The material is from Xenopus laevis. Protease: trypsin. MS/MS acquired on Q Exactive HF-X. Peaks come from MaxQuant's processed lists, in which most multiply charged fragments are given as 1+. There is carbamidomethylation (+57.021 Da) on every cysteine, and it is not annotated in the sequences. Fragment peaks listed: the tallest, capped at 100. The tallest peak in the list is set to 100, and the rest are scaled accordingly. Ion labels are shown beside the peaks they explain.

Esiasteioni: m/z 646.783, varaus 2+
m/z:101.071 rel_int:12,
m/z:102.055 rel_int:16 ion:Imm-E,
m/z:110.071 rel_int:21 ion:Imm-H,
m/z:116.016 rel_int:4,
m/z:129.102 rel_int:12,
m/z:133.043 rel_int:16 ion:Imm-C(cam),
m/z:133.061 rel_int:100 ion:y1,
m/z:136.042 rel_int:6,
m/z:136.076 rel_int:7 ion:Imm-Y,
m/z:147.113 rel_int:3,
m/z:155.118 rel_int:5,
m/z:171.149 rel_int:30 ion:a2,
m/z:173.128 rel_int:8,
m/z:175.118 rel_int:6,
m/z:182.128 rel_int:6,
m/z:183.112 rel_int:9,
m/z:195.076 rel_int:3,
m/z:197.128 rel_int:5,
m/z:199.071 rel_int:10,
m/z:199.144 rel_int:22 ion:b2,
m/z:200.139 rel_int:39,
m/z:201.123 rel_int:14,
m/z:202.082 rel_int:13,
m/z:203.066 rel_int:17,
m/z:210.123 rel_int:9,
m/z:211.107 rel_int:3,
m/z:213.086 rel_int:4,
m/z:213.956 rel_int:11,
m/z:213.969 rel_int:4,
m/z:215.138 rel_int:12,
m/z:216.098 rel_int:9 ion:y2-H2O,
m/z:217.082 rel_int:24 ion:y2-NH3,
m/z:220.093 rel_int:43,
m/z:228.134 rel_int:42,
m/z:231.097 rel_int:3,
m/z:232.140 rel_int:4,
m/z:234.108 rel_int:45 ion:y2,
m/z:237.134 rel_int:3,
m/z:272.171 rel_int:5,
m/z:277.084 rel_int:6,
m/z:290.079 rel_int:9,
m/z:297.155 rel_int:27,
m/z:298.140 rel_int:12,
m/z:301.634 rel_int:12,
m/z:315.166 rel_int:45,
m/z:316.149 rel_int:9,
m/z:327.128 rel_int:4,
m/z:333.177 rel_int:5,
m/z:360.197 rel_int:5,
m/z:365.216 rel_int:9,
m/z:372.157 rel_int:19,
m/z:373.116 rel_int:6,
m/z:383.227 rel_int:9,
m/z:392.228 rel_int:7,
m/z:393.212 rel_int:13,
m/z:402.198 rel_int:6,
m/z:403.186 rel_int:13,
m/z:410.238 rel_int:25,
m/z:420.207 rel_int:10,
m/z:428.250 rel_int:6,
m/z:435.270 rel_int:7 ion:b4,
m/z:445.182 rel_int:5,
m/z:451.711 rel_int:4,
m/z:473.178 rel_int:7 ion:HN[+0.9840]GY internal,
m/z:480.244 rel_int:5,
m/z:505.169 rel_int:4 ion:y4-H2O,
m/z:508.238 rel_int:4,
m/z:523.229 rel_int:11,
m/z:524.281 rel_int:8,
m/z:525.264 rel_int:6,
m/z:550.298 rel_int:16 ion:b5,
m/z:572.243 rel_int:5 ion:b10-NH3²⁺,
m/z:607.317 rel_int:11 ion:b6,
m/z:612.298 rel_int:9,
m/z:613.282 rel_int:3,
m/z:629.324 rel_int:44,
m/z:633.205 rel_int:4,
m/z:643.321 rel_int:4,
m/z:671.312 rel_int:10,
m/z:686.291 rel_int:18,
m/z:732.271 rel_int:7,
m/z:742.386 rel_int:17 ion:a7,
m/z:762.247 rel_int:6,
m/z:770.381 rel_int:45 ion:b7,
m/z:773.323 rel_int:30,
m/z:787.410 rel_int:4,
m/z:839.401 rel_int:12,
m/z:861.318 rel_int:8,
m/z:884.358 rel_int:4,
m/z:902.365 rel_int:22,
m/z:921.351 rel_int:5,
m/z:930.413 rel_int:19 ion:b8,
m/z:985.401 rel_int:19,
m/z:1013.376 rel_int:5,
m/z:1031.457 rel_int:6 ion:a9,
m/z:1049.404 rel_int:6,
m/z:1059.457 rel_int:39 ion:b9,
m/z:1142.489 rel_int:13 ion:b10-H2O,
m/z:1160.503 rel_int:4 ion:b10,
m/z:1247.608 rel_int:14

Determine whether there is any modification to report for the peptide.
Yes, report deamidation on N5.

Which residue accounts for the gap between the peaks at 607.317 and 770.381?
The residue matching the gap of 163.064 is tyrosine (Y), residue mass 163.063.

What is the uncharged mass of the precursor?
1291.551 Da, calculated as (m/z − 1.00728) × 2.

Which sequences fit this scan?
VVVHN[+0.9840]GYCETN, 0.99

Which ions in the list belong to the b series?
b2, b4, b5, b6, b7, b8, b9 and b10.

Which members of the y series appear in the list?
y1 and y2.

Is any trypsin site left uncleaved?
The peptide contains none.

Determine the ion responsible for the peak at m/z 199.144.
The ion b2 gives the peak at m/z 199.144; it corresponds to the first 2 residues (VV), charge 1+.